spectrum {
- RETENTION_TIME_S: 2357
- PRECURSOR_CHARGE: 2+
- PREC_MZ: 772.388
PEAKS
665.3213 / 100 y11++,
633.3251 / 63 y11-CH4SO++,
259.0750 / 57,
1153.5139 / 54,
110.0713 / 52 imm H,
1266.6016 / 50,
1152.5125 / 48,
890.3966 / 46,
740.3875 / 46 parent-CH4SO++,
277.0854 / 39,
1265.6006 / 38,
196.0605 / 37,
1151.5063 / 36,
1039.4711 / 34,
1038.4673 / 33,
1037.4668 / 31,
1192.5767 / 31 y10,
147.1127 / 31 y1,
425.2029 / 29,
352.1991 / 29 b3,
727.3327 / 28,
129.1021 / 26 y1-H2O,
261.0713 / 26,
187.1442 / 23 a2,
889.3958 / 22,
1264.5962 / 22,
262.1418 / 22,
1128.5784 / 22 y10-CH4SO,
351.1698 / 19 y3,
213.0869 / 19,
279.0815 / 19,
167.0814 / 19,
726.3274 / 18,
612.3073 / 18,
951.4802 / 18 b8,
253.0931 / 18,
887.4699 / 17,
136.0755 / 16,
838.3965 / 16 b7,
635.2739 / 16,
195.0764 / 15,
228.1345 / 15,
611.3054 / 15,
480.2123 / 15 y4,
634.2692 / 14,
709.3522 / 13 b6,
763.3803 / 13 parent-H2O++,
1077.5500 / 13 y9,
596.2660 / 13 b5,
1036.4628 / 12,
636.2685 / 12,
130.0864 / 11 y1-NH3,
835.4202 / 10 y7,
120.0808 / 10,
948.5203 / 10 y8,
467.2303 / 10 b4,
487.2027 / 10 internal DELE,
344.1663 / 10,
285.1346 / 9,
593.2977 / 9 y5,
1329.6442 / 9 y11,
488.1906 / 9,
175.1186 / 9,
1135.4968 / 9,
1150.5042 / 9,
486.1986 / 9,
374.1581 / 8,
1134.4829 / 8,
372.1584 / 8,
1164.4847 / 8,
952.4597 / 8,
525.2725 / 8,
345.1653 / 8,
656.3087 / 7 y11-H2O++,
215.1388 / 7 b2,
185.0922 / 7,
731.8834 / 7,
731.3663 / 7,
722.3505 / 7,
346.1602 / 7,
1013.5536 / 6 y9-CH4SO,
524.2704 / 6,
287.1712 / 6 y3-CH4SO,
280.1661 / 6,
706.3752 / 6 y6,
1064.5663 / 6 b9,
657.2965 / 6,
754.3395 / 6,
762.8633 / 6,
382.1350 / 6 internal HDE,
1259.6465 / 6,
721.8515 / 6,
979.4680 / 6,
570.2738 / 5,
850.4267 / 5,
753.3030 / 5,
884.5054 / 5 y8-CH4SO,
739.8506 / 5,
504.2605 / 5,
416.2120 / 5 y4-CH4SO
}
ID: TLHDELEIIEGM(ox)K
Confidence: 0.99
Mods: oxidation on M12
Share of listed intensity explained: 37%
Precursor neutral mass: 1542.761 Da
Stretches of unproven order: T1-L2, G11-M12

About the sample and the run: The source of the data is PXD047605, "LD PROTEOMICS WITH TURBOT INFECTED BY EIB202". Species of origin: Scophthalmus maximus. The enzyme used for digestion was trypsin. Fragment spectra were generated by HCD and measured on Q Exactive HF.